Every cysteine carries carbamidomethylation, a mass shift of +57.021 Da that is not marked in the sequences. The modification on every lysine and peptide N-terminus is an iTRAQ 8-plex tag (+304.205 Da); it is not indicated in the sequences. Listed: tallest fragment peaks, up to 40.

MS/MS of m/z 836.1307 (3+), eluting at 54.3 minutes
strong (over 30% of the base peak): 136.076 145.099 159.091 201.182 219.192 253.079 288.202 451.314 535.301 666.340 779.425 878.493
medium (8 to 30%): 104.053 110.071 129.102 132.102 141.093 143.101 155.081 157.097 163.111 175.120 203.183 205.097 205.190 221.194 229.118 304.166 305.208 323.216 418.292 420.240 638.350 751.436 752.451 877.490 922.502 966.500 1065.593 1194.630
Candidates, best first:
#1 TEMIVPGYTDKVEFGVL (confidence 0.90)
Elemental formula: C101[13C]14H184N24[15N]2O33S
Theoretical neutral mass: 2505.3650 Da
Backbone bonds with an ion: 6 of 16
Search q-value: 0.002
Protein match: Valine--tRNA ligase (C7M84_003401, A0A423TN50)
Location: 288-304
Ions assigned: 104.053 is imm(M) | 132.102 is y1 | 136.076 is imm(Y) | 304.166 is int FGV | 535.301 is b2 | 638.350 is a3 | 666.340 is b3 | 779.425 is b4 | 878.493 is b5 | 922.502 is b11++

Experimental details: Sample origin: Penaeus vannamei. The protein sample was treated with trypsin for digestion. Tandem mass spectra were obtained on Q Exactive HF.